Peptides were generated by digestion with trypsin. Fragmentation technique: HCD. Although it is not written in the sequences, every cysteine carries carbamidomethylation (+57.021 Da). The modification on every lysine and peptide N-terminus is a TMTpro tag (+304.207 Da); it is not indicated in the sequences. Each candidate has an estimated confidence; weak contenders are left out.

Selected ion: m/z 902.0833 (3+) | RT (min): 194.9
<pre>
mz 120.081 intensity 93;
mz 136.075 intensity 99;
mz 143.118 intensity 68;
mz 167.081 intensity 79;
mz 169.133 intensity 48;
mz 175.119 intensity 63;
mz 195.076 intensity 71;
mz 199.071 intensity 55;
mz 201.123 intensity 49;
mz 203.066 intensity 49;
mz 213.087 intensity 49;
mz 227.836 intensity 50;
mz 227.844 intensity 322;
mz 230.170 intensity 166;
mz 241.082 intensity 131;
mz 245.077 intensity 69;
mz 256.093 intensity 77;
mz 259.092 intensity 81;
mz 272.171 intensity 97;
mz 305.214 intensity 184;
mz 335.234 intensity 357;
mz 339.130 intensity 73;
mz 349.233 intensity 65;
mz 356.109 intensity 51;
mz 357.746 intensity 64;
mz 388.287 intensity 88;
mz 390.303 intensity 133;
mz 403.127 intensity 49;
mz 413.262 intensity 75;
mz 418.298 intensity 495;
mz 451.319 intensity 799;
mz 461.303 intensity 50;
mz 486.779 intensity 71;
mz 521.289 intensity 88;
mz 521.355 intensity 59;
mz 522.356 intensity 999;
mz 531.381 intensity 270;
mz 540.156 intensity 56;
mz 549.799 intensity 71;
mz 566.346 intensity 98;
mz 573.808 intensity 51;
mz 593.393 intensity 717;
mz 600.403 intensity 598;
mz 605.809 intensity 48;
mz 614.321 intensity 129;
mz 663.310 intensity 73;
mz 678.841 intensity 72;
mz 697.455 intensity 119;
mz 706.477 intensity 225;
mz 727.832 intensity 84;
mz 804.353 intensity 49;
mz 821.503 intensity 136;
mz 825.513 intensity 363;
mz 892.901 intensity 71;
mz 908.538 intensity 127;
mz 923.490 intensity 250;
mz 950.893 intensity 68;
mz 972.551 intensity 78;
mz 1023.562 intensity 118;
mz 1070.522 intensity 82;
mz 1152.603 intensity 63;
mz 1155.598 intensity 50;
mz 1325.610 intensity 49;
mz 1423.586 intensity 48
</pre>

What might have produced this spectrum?
LLS(ph)PQM(ox)S(ph)GEEEDSDLAAK
How sure: confident

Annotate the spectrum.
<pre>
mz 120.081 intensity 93 [n/a];
mz 136.075 intensity 99 [n/a];
mz 143.118 intensity 68 [n/a];
mz 167.081 intensity 79 [n/a];
mz 169.133 intensity 48 [n/a];
mz 175.119 intensity 63 [n/a];
mz 195.076 intensity 71 [n/a];
mz 199.071 intensity 55 [n/a];
mz 201.123 intensity 49 [n/a];
mz 203.066 intensity 49 [internal DS];
mz 213.087 intensity 49 [n/a];
mz 227.836 intensity 50 [n/a];
mz 227.844 intensity 322 [n/a];
mz 230.170 intensity 166 [n/a];
mz 241.082 intensity 131 [internal EE-H2O];
mz 245.077 intensity 69 [internal ED];
mz 256.093 intensity 77 [n/a];
mz 259.092 intensity 81 [internal EE];
mz 272.171 intensity 97 [n/a];
mz 305.214 intensity 184 [whole tag];
mz 335.234 intensity 357 [n/a];
mz 339.130 intensity 73 [n/a];
mz 349.233 intensity 65 [n/a];
mz 356.109 intensity 51 [n/a];
mz 357.746 intensity 64 [n/a];
mz 388.287 intensity 88 [n/a];
mz 390.303 intensity 133 [a1];
mz 403.127 intensity 49 [n/a];
mz 413.262 intensity 75 [n/a];
mz 418.298 intensity 495 [b1];
mz 451.319 intensity 799 [y1];
mz 461.303 intensity 50 [n/a];
mz 486.779 intensity 71 [n/a];
mz 521.289 intensity 88 [n/a];
mz 521.355 intensity 59 [n/a];
mz 522.356 intensity 999 [y2];
mz 531.381 intensity 270 [b2];
mz 540.156 intensity 56 [n/a];
mz 549.799 intensity 71 [n/a];
mz 566.346 intensity 98 [n/a];
mz 573.808 intensity 51 [n/a];
mz 593.393 intensity 717 [y3];
mz 600.403 intensity 598 [b3-H3PO4];
mz 605.809 intensity 48 [n/a];
mz 614.321 intensity 129 [n/a];
mz 663.310 intensity 73 [n/a];
mz 678.841 intensity 72 [n/a];
mz 697.455 intensity 119 [b4-H3PO4];
mz 706.477 intensity 225 [y4];
mz 727.832 intensity 84 [n/a];
mz 804.353 intensity 49 [n/a];
mz 821.503 intensity 136 [y5];
mz 825.513 intensity 363 [b5-H3PO4];
mz 892.901 intensity 71 [n/a];
mz 908.538 intensity 127 [y6];
mz 923.490 intensity 250 [b5];
mz 950.893 intensity 68 [n/a];
mz 972.551 intensity 78 [b6-H3PO4];
mz 1023.562 intensity 118 [y7];
mz 1070.522 intensity 82 [b6];
mz 1152.603 intensity 63 [y8];
mz 1155.598 intensity 50 [n/a];
mz 1325.610 intensity 49 [b9-H3PO4];
mz 1423.586 intensity 48 [b9]
</pre>